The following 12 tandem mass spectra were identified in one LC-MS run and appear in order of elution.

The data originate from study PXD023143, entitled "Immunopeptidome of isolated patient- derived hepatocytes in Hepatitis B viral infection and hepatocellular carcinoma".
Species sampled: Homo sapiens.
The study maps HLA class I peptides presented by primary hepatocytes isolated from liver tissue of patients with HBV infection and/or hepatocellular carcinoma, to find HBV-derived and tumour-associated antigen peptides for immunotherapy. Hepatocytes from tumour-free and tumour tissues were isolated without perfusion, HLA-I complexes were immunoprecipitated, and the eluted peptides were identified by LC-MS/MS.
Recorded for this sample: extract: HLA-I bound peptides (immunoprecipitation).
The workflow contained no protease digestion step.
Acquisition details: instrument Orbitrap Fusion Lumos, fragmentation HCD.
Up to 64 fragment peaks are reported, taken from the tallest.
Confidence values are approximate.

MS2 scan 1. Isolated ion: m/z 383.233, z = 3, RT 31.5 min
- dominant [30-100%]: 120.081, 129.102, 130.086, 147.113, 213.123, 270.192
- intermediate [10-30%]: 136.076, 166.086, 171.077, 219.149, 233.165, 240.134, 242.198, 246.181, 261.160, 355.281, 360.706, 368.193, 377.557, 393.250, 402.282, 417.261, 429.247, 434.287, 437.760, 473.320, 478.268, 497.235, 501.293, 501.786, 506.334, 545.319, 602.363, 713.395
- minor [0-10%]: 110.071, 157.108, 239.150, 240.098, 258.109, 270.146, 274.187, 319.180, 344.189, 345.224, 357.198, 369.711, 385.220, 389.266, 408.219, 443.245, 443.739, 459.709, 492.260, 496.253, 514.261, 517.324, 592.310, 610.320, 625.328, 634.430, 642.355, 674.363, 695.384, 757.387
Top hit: KQQEKLFVK
Confidence in the match: 0.99
Alternatives: -
Peak identities: 120.081 -> b2-H2O²⁺, 129.102 -> y1-H2O, 130.086 -> y1-NH3, 147.113 -> y1, 233.165 -> int LF-CO, 239.150 -> b2-H2O, 240.098 -> int QE-H2O, 240.134 -> b2-NH3, 246.181 -> y2, 258.109 -> int QE, 261.160 -> int LF, 368.193 -> b3-NH3, 369.711 -> b6-NH3²⁺, 377.557 -> p-NH3³⁺, 385.220 -> b3, 393.250 -> y3, 437.760 -> y7-NH3²⁺, 443.245 -> b7-NH3²⁺, 496.253 -> b4-H2O, 497.235 -> b4-NH3, 501.293 -> b8²⁺, 501.786 -> y8-NH3²⁺, 506.334 -> y4, 514.261 -> b4, 625.328 -> b5-NH3, 634.430 -> y5, 642.355 -> b5

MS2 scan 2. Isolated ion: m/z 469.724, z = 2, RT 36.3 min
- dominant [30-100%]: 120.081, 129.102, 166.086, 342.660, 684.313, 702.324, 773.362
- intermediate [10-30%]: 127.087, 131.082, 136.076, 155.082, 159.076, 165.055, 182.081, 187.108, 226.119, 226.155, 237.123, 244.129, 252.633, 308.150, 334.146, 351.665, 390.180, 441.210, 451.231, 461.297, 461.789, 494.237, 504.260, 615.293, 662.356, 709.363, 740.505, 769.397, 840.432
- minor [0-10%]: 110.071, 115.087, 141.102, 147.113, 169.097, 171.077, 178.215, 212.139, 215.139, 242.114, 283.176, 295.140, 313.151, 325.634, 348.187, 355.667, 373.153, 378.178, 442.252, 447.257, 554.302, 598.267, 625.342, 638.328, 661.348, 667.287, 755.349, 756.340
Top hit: KM(ox)NPQSAF
Confidence in the match: 0.99
Alternatives: -
Peak identities: 120.081 -> Imm-F, 131.082 -> int SA-CO, 159.076 -> int SA, 166.086 -> y1, 212.139 -> b2-CH4SO, 226.119 -> int PQ, 237.123 -> y2, 295.140 -> int PQS-H2O, 308.150 -> b5²⁺, 313.151 -> int PQS, 342.660 -> b6-H2O²⁺, 351.665 -> b6²⁺, 373.153 -> b3-NH3, 378.178 -> b7-H2O²⁺, 390.180 -> b3, 598.267 -> b5-NH3, 615.293 -> b5, 638.328 -> b6-CH4SO, 684.313 -> b6-H2O, 702.324 -> b6, 709.363 -> b7-CH4SO, 755.349 -> b7-H2O, 756.340 -> b7-NH3, 773.362 -> b7

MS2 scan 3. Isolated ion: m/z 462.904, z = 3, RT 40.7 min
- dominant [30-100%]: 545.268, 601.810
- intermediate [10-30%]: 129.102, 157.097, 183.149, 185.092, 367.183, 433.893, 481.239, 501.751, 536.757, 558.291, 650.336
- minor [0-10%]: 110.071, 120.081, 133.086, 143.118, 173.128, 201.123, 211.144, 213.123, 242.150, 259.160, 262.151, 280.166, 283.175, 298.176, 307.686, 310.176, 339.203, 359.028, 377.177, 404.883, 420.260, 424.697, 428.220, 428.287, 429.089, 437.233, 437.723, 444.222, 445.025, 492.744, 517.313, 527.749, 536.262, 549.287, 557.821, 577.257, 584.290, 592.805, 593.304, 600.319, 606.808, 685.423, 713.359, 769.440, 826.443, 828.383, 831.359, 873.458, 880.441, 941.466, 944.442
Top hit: SPLQIDRAEDRS
Confidence in the match: 0.99
Alternatives: -
Peak identities: 157.097 -> a2, 183.149 -> int PL-CO, 185.092 -> b2, 211.144 -> int PL, 242.150 -> int LQ, 262.151 -> y2, 280.166 -> b3-H2O, 298.176 -> b3, 339.203 -> int PLQ, 367.183 -> y6²⁺, 377.177 -> y3, 424.697 -> y7²⁺, 433.893 -> y11³⁺, 481.239 -> y8²⁺, 536.262 -> y9-H2O²⁺, 536.757 -> y9-NH3²⁺, 545.268 -> y9²⁺, 577.257 -> y5, 592.805 -> y10-H2O²⁺, 593.304 -> y10-H2O²⁺ isotope, 601.810 -> y10²⁺, 650.336 -> y11²⁺, 831.359 -> y7-NH3, 944.442 -> y8-NH3

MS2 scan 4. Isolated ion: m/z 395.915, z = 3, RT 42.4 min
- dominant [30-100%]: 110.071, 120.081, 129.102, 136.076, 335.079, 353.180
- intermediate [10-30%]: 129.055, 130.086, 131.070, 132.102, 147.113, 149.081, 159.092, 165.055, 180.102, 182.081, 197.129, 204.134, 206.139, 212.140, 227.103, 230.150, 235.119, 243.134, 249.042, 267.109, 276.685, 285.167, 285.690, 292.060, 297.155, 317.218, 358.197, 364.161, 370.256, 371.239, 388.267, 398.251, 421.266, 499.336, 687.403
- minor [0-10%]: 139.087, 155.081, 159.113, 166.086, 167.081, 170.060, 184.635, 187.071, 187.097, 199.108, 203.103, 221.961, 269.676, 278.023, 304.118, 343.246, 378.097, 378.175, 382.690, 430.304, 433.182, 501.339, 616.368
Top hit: RTLKADALLGK
Confidence in the match: 0.99
Alternatives: -
Peak identities: 129.102 -> y1-H2O, 130.086 -> y1-NH3, 147.113 -> y1, 159.113 -> y3²⁺, 204.134 -> y2, 276.685 -> b5-H2O²⁺, 285.690 -> b5²⁺, 317.218 -> y3, 343.246 -> a3, 371.239 -> b3, 430.304 -> y4, 499.336 -> b4, 501.339 -> y5, 616.368 -> y6, 687.403 -> y7

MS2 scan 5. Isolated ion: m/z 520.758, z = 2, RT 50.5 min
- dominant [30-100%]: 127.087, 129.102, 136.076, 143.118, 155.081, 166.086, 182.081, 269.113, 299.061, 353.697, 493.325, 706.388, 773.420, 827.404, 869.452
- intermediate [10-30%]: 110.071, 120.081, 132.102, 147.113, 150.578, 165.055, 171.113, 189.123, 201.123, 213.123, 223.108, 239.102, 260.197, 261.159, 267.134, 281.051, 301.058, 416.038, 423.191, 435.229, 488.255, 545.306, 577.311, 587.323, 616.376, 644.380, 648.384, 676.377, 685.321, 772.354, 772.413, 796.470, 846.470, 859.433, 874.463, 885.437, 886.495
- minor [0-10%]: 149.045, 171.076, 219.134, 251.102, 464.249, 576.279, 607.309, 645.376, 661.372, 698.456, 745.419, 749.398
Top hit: KIMDVGQSY
Confidence in the match: 0.99
Alternatives: -
Peak identities: 136.076 -> Imm-Y, 182.081 -> y1, 251.102 -> y2-H2O, 269.113 -> y2, 488.255 -> b4, 587.323 -> b5, 772.413 -> b7, 859.433 -> b8

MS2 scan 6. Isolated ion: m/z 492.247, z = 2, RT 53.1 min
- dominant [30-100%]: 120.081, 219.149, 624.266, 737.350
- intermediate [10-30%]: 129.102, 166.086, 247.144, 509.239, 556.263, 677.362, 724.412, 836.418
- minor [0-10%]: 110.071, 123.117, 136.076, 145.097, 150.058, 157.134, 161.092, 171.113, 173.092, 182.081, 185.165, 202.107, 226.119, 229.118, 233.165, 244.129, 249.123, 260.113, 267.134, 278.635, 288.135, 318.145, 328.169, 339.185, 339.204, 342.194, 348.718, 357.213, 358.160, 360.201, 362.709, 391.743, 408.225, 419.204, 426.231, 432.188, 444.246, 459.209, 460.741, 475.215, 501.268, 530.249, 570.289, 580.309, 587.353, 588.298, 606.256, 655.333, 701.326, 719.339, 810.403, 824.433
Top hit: FVIDKSGSM
Confidence in the match: 0.99
Alternatives: -
Peak identities: 120.081 -> Imm-F, 150.058 -> y1, 219.149 -> a2, 229.118 -> int ID, 244.129 -> int DK, 247.144 -> b2, 357.213 -> int IDK, 444.246 -> int IDKS, 509.239 -> y5, 606.256 -> y6-H2O, 624.266 -> y6, 719.339 -> y7-H2O, 737.350 -> y7, 836.418 -> y8

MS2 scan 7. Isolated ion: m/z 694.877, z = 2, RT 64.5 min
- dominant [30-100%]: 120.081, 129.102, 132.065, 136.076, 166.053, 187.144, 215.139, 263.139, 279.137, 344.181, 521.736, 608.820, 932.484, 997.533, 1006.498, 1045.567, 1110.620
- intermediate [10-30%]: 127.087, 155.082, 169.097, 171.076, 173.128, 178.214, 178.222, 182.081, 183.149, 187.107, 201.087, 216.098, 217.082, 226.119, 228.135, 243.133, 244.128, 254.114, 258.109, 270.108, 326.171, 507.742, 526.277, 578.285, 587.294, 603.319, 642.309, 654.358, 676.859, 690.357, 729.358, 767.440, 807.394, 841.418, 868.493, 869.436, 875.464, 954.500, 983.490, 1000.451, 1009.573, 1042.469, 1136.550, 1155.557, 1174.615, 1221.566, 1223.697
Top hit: TLELGGKSPNIIM(ox)
Confidence in the match: 0.99
Alternatives: -
Peak identities: 166.053 -> y1, 187.144 -> a2, 215.139 -> b2, 228.135 -> int NI, 243.133 -> int LE, 279.137 -> y2, 326.171 -> b3-H2O, 344.181 -> b3, 603.319 -> y5, 690.357 -> y6, 868.493 -> y9-CH4SO, 875.464 -> y8, 932.484 -> y9, 997.533 -> b10, 1045.567 -> y10, 1110.620 -> b11, 1174.615 -> y11, 1223.697 -> b12

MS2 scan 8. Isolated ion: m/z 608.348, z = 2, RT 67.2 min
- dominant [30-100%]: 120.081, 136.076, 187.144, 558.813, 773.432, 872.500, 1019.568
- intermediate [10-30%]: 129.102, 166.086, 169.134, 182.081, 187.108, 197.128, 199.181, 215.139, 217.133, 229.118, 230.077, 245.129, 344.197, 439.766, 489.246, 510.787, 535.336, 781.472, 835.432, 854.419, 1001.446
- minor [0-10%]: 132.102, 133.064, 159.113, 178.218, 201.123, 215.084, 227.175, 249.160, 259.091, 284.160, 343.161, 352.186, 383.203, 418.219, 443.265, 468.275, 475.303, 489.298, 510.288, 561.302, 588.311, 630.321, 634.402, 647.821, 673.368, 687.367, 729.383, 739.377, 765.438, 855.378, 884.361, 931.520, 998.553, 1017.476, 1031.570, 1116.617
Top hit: VPFVGKVHIGY
Confidence in the match: 0.99
Alternatives: -
Peak identities: 120.081 -> Imm-F, 136.076 -> Imm-Y, 169.134 -> a2, 182.081 -> y1, 197.128 -> b2, 217.133 -> int PF-CO, 245.129 -> int PF, 344.197 -> b3, 352.186 -> y3, 443.265 -> b4, 489.246 -> y4, 489.298 -> b9²⁺, 510.288 -> y9²⁺, 558.813 -> y10²⁺, 588.311 -> y5, 773.432 -> y7, 872.500 -> y8, 1019.568 -> y9, 1116.617 -> y10

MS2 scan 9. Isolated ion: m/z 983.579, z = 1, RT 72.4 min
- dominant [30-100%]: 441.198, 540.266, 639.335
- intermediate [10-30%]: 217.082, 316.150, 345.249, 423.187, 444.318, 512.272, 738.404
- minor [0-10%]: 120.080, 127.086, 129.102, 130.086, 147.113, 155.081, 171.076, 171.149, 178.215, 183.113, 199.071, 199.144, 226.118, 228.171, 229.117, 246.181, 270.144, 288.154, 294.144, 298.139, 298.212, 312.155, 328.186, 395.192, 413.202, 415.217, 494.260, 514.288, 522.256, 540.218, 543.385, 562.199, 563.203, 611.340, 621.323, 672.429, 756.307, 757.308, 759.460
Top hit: (pyro)-QISEVVVVK
Confidence in the match: 0.99
Alternatives: -
Peak identities: 129.102 -> y1-H2O, 147.113 -> y1, 171.149 -> int VV-CO, 199.071 -> int SE-H2O, 199.144 -> int VV, 217.082 -> int SE, 228.171 -> y2-H2O, 229.117 -> int EV, 246.181 -> y2, 298.139 -> int SEV-H2O, 298.212 -> int VVV, 312.155 -> b3, 316.150 -> int SEV, 328.186 -> int EVV, 345.249 -> y3, 413.202 -> a4, 415.217 -> int SEVV, 423.187 -> b4-H2O, 441.198 -> b4, 444.318 -> y4, 512.272 -> a5, 522.256 -> b5-H2O, 540.266 -> b5, 543.385 -> y5, 611.340 -> a6, 621.323 -> b6-H2O, 639.335 -> b6, 672.429 -> y6, 738.404 -> b7, 759.460 -> y7

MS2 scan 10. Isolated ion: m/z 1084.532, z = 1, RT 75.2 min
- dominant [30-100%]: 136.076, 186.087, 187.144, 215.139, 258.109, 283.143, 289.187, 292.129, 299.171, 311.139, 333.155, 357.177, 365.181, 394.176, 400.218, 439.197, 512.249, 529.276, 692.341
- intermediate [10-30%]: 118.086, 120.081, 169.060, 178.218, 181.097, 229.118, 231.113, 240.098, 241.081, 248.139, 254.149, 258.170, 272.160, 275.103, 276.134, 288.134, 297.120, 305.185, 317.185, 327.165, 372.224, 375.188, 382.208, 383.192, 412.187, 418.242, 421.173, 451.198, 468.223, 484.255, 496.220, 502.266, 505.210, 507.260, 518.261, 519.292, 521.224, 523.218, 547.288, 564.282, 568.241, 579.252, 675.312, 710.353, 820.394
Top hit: TLGQFYQEV
Confidence in the match: 0.99
Alternatives: -
Peak identities: 118.086 -> y1, 120.081 -> Imm-F, 136.076 -> Imm-Y, 187.144 -> a2, 215.139 -> b2, 229.118 -> y2-H2O, 272.160 -> b3, 299.171 -> int LGQ, 333.155 -> int GQF, 357.177 -> y3-H2O, 372.224 -> a4, 375.188 -> y3, 382.208 -> b4-H2O, 383.192 -> b4-NH3, 400.218 -> b4, 421.173 -> int YQE, 439.197 -> int QFY, 496.220 -> int GQFY, 519.292 -> a5, 521.224 -> y4-NH3, 529.276 -> b5-H2O, 547.288 -> b5, 568.241 -> int FYQE, 692.341 -> b6-H2O, 710.353 -> b6, 820.394 -> b7-H2O

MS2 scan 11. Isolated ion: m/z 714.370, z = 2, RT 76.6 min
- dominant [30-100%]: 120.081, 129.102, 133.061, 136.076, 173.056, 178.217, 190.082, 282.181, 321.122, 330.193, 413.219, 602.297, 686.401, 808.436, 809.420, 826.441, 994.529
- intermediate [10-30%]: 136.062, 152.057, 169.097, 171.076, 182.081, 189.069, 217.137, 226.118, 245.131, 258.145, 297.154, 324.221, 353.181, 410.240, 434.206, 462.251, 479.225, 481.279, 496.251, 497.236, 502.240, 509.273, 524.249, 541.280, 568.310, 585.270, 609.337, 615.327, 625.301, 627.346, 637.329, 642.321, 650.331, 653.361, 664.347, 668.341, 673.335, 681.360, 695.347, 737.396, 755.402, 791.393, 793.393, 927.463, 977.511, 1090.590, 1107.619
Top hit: TAIGGNLAGAPALMGN
Confidence in the match: 0.90
Alternatives: -
Peak identities: 133.061 -> y1, 169.097 -> int AP, 173.056 -> y2-NH3, 189.069 -> int MG, 190.082 -> y2, 217.137 -> int LM-CO, 226.118 -> int GAP, 245.131 -> int LM, 282.181 -> int PAL, 297.154 -> int AGAP, 321.122 -> y3, 413.219 -> int PALM, 434.206 -> y4, 496.251 -> b6-H2O, 497.236 -> b6-NH3, 585.270 -> y6-NH3, 602.297 -> y6, 609.337 -> b7-H2O, 627.346 -> b7, 673.335 -> y7, 681.360 -> b8-NH3, 737.396 -> b9-H2O, 755.402 -> b9, 808.436 -> b10-H2O, 809.420 -> b10-NH3, 826.441 -> b10, 977.511 -> b12-NH3, 994.529 -> b12, 1090.590 -> b13-NH3, 1107.619 -> b13

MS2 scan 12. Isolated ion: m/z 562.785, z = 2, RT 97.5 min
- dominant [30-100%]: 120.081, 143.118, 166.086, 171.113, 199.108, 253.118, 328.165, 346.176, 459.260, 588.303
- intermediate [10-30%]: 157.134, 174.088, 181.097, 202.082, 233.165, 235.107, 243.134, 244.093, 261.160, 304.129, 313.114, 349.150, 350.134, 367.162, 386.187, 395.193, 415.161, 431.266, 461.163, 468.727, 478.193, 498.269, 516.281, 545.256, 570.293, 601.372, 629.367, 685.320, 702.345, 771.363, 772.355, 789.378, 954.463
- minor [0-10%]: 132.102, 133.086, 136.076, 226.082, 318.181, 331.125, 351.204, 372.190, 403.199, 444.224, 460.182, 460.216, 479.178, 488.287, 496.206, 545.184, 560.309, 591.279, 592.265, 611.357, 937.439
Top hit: GLPTFLENSF
Confidence in the match: 0.99
Alternatives: -
Peak identities: 120.081 -> Imm-F, 143.118 -> a2, 166.086 -> y1, 171.113 -> b2, 174.088 -> int NS-CO, 181.097 -> int PT-H2O, 199.108 -> int PT, 202.082 -> int NS, 226.082 -> int EN-H2O, 233.165 -> int FL-CO, 235.107 -> y2-H2O, 243.134 -> int LE, 244.093 -> int EN, 253.118 -> y2, 261.160 -> int FL, 313.114 -> int ENS-H2O, 328.165 -> int PTF-H2O, 331.125 -> int ENS, 346.176 -> int PTF, 349.150 -> y3-H2O, 350.134 -> y3-NH3, 351.204 -> b4-H2O, 367.162 -> y3, 459.260 -> int LPTF, 478.193 -> y4-H2O, 479.178 -> y4-NH3, 488.287 -> a5, 496.206 -> y4, 498.269 -> b5-H2O, 516.281 -> b5, 588.303 -> int PTFLE, 591.279 -> y5-H2O, 592.265 -> y5-NH3, 601.372 -> a6, 611.357 -> b6-H2O, 629.367 -> b6, 702.345 -> int PTFLEN, 937.439 -> y8-NH3, 954.463 -> y8